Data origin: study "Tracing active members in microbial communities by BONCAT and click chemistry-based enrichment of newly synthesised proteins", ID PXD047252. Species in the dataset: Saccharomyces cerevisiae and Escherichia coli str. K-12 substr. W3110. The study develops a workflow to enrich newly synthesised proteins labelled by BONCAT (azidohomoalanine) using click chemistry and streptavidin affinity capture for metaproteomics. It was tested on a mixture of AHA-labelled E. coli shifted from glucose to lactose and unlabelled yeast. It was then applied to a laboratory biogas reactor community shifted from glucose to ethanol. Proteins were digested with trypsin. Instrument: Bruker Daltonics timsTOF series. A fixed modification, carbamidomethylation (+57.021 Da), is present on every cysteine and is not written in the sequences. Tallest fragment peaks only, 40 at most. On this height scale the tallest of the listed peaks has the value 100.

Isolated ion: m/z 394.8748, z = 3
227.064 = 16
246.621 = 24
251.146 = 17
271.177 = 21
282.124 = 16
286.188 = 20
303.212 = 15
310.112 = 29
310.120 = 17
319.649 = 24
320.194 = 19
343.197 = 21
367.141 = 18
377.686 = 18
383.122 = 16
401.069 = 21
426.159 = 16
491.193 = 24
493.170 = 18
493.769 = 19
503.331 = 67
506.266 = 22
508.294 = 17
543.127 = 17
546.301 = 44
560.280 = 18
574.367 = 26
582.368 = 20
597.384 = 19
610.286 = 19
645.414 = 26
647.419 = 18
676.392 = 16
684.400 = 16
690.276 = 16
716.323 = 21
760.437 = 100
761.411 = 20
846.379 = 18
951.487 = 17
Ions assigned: y2 at 303.212, y4 at 503.331, y5 at 574.367, y6 at 645.414, y7 at 760.437, y2-17 at 286.188, AASI internal at 343.197
Assignment: IDGHDAASIKR
Reliability: 90%
Chemical formula: C49H83N17O17 | Precursor mass error: -10.7 ppm | Intensity explained: 30% | From protein: Transketolase 1 (tktA, P27302) | Position in protein: 216-226 | Measured neutral mass: 1181.603 Da | Termini: one end was not made by the enzyme | Residues the ladder does not order: I1-H4, S8-I9, K10-R11